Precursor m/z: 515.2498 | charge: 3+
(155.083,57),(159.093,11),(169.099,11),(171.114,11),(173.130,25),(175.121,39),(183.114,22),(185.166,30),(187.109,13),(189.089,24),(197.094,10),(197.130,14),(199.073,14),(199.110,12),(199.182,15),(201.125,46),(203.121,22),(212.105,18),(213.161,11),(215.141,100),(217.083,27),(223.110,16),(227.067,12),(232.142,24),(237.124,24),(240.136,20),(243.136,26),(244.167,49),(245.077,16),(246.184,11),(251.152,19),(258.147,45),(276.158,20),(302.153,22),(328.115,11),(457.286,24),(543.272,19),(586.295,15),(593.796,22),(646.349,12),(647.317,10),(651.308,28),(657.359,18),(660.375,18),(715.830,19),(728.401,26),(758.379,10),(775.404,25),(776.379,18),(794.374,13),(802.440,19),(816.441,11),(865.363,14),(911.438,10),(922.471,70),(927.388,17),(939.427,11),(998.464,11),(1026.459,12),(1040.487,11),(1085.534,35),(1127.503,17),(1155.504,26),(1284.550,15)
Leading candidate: LEDTYFDREVEK (prob. 99%)
Mods: none
Calculated monoisotopic mass: 1542.7202 Da
Precursor error: +4.8 ppm
Share of listed intensity explained: 32%
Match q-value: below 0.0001
Source protein: Hydroxymethylglutaryl-CoA synthase (HMG-S_Bm, A5A798)
Measured neutral mass: 1542.728 Da
Order taken from the database: E9-V10, E11-K12
Peak assignments:
* 215.14 = a2
* 243.14 = b2
* 258.15 = y2-H2O
* 276.16 = y2
* 543.27 = y8²⁺
* 593.80 = y9²⁺
* 651.31 = y10²⁺
* 660.38 = y5
* 715.83 = y11²⁺
* 758.38 = y6-NH3
* 775.40 = y6
* 922.47 = y7
* 1040.49 = b8
* 1085.53 = y8

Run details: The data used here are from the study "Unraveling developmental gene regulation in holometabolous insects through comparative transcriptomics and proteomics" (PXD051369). Origin (species): Bombyx mori. Experimental condition: material: whole animal; time: egg, freshly laid (white); stage: egg. Proteolytic enzyme: trypsin. The instrument was Orbitrap Exploris 480, and the fragmentation method was HCD.